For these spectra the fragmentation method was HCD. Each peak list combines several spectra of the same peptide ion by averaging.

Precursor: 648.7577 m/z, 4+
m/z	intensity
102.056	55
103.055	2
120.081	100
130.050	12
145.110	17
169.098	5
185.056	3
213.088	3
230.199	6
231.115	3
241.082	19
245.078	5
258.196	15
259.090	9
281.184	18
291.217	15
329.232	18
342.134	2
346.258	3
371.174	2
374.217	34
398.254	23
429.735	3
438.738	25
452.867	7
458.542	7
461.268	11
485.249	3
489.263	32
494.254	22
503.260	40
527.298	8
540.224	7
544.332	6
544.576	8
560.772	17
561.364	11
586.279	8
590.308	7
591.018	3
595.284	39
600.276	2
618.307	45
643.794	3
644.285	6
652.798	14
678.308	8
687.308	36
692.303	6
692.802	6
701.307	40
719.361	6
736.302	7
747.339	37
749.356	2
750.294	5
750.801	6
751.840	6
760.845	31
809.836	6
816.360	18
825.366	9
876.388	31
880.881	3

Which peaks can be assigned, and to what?
y1 +K[iTRAQ4plex] (291.217), y4 +GGR (561.364), y4^2+ (281.184), y6^2+ +GE (374.217), y7^2+ +E (438.738), y8^2+ +E (503.260), y9^2+ +D (560.772), b1 +[iTRAQ4plex]-I (258.196), b2 +A (329.232), b3 +C[Carbamidomethyl] (489.263), b4 +E (618.307), b6 +EE (876.388), y4-17 (544.332), y7-18^2+ (429.735), y8-18^2+ (494.254), y10-98^2+ (595.284), y11-98^2+ (652.798), y12-98^2+ (736.302), y13-98^2+ (809.836), a1 (230.199), a3 (461.268), a4 (590.308), int. EE-18 (241.082), int. DE (245.078), int. EE (259.090), imm(E) (102.056), imm(F) (120.081), cleaved tag (145.110)

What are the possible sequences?
  [iTRAQ4plex]-IAC[Carbamidomethyl]EEEFS[Phospho]DS[Phospho]DEEGEGGRK[iTRAQ4plex] - 0.99

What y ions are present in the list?
y1, y4, y6, y7, y8 and y9.

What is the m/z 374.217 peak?
The peak at m/z 374.217 belongs to y6^2+, i.e. the last 6 residues (GEGGRK), charge 2+.